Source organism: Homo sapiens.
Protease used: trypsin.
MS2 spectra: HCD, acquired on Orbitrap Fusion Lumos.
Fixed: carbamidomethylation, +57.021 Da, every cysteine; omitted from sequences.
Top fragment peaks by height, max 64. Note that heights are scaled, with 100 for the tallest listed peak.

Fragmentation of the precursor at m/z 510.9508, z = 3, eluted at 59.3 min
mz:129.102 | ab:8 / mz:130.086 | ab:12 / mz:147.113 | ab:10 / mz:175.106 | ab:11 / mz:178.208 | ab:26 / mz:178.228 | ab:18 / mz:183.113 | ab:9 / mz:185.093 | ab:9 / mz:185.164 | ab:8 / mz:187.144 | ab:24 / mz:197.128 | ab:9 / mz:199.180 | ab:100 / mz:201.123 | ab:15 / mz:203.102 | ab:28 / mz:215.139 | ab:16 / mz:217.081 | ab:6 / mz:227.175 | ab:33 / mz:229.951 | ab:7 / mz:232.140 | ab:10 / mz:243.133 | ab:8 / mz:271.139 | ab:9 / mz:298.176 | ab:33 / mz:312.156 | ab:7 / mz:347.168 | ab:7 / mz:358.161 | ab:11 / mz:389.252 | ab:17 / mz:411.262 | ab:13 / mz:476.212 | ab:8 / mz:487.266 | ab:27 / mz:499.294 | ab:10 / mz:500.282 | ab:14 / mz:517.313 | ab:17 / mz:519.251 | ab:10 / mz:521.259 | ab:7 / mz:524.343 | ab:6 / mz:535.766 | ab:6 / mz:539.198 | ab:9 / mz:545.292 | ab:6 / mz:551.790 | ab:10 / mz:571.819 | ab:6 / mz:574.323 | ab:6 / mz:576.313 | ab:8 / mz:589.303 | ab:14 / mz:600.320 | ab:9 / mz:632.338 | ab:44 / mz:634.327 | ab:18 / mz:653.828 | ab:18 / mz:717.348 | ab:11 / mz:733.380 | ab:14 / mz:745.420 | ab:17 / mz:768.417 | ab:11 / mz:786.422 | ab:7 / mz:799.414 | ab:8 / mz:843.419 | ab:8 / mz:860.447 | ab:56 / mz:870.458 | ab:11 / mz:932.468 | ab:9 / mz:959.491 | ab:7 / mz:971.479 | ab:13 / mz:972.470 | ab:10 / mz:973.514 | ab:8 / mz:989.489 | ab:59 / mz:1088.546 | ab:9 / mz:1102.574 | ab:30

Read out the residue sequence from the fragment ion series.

Given a precursor m/z of 510.9508 and a charge of 3+, the neutral mass equals 1529.831 Da.

Series: y; read from: C-terminus; start: water plus a proton (19.018):
y1 147.113: +128.095 = K
y 389.252: +242.139 = maybe E + L/I, or K + N; order not shown
y 517.313: +128.061 = Q
y 632.338: +115.025 = D
y 745.420: +113.082 = L/I
y 860.447: +115.027 = D
y 989.489: +129.042 = E
y 1102.574: +113.085 = L/I
How far from the last y ion to MH+? 428.26 = residues not identified by this step

Series: b; read from: N-terminus; start: a proton (1.007):
b2 227.175: +226.168 = a gap consistent with L/I + L/I
b 786.422: +559.247 = residues not identified by this step

Given the precursor mass, the b ion at 227.175 and the y ion at 1102.574 break bonds that are 202.10 apart: maybe A + M, or T + T; order not shown

Sequence with mass gaps: [226.168 Da][202.10 Da]LEDLDQ[242.139 Da]K. L stands for leucine or isoleucine, which have the same mass.

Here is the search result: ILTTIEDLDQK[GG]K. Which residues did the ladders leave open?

Gap 226.168 -> IL (226.168)
Gap 202.10 -> TT (202.095)
Gap 242.139 -> K[GG] (242.138)
Whole peptide: calculated 1529.830 Da, measured 1529.831.

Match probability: 99%
What each peak is: [(129.102, "y1-H2O"), (130.086, "y1-NH3"), (147.113, "y1"), (175.106, "TT-CO internal"), (185.093, "TT-H2O internal"), (187.144, "LT-CO internal"), (197.128, "LT-H2O internal"), (199.180, "a2"), (203.102, "TT internal"), (215.139, "LT internal"), (227.175, "b2"), (243.133, "IE internal"), (358.161, "IED internal"), (389.252, "y2"), (411.262, "b4-H2O"), (500.282, "y3-NH3"), (517.313, "y3"), (524.343, "b5-H2O"), (551.790, "y8 2+"), (632.338, "y4"), (745.420, "y5"), (768.417, "b7-H2O"), (786.422, "b7"), (843.419, "y6-NH3"), (860.447, "y6"), (971.479, "y7-H2O"), (972.470, "y7-NH3"), (989.489, "y7"), (1102.574, "y8")]